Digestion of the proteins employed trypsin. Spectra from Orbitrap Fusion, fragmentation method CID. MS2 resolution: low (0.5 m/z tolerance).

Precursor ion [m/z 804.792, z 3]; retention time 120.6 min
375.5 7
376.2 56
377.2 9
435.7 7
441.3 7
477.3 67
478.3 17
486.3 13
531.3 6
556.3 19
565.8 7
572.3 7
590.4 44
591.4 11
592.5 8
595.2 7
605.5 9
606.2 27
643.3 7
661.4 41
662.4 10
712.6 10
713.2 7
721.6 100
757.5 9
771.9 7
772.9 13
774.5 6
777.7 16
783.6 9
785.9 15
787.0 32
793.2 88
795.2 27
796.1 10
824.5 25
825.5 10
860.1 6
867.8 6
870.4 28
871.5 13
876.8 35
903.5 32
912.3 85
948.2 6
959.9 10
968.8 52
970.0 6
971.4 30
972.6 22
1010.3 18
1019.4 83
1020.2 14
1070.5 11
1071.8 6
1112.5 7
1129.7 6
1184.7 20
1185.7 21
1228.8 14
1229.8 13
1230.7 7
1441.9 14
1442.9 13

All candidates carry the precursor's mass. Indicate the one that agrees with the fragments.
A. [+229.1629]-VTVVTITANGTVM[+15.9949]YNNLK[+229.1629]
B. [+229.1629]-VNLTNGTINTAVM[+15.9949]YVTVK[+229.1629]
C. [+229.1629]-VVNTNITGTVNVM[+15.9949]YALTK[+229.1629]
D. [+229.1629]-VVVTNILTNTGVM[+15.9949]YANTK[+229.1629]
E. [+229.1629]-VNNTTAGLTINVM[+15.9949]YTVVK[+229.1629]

(C)

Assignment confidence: 0.99
Annotation: 376.2 (y1) | 477.3 (y2) | 590.4 (y3) | 661.4 (y4) | 824.5 (y5) | 971.4 (y6) | 1070.5 (y7) | 1184.7 (y8) | 771.9 (y12^2) | 643.3 (b4) | 757.5 (b5) | 870.4 (b6) | 435.7 (b6^2) | 1129.7 (b9) | 565.8 (b9^2) | 1228.8 (b10) | 795.2 (b13^2) | 876.8 (b14^2) | 912.3 (b15^2) | 968.8 (b16^2) | 1019.4 (b17^2) | 572.3 (y3-18) | 556.3 (b9-18^2) | 785.9 (b13-18^2) | 1010.3 (b17-18^2) | 486.3 (y6^2 or b7^2) | 712.6 (b12-18^2 or y11-18^2) | 721.6 (y11^2 or b12^2) | 1441.9 (y11 or b12) | 377.2 (y1 isotope) | 478.3 (y2 isotope) | 591.4 (y3 isotope) | 662.4 (y4 isotope) | 825.5 (y5 isotope) | 871.5 (b6 isotope) | 972.6 (y6 isotope) | 1229.8 (b10 isotope)